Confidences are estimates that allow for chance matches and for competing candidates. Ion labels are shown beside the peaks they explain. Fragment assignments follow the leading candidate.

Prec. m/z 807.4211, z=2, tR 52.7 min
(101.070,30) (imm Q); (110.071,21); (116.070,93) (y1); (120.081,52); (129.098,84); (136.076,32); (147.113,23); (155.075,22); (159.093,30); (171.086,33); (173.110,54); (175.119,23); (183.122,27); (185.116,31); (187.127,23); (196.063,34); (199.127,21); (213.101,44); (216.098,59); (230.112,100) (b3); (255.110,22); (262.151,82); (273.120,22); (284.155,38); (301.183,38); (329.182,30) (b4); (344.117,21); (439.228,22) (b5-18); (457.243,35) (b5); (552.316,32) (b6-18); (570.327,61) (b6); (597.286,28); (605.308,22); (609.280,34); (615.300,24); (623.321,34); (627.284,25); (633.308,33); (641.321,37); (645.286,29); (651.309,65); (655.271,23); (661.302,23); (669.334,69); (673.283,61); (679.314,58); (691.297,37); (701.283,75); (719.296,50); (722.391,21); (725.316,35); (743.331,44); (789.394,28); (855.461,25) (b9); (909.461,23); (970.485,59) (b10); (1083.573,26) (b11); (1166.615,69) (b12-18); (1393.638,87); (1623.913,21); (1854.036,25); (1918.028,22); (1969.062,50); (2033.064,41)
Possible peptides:
#1 TAGVQIVADDLTVTNP	firm, 99%
Modified residues: none; Molecular formula: C69H116N18O26; Monoisotopic mass: 1612.8308 Da; Precursor error: -2.0 ppm; Bonds covered: 8 of 15; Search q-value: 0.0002; Peptide ends: one end was not made by the enzyme; Stretches of unproven order: T1-G3, V7-D9, T12-N15

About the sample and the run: Digestion protease: trypsin.